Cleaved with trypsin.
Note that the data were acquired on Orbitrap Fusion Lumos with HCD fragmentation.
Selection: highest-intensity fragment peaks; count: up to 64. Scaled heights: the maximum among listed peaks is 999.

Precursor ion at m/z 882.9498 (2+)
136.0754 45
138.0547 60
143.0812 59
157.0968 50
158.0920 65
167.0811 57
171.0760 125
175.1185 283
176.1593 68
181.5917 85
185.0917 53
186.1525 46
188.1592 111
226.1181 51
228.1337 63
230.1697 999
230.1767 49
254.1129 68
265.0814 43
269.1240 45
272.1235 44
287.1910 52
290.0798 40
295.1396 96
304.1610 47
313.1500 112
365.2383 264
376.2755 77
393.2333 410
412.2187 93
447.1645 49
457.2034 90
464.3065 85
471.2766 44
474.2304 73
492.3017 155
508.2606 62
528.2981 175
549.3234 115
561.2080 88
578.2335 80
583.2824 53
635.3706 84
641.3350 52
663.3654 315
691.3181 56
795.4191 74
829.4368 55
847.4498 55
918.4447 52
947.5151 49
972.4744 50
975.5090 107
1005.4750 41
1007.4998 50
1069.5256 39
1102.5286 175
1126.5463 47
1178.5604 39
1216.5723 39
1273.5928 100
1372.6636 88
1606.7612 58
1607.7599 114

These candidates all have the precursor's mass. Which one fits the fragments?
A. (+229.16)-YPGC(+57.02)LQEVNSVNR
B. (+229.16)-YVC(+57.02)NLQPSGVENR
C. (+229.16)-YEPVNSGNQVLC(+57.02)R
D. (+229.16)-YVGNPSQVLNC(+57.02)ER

D = (+229.16)-YVGNPSQVLNC(+57.02)ER.

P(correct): 0.99
Peak labels:
y1	175.1185
y2	304.1610
y4	578.2335
y5	691.3181
y7	918.4447
y8	1005.4750
y9	1102.5286
y10	1216.5723
y11	1273.5928
y12	1372.6636
b1	393.2333
b2	492.3017
b3	549.3234
b4	663.3654
b6	847.4498
b7	975.5090
y1-17	158.0920
y3-17	447.1645
y4-17	561.2080
b6-18	829.4368
a1	365.2383
a2	464.3065
a4	635.3706
a7	947.5151
int. VG	157.0968
int. PS-18	167.0811
int. PS	185.0917
int. QV	228.1337
int. GNP	269.1240
int. C(+57.02)E	290.0798
int. PSQ-18	295.1396
int. PSQ	313.1500
int. PSQV	412.2187
Y immonium	136.0754
whole tag	230.1697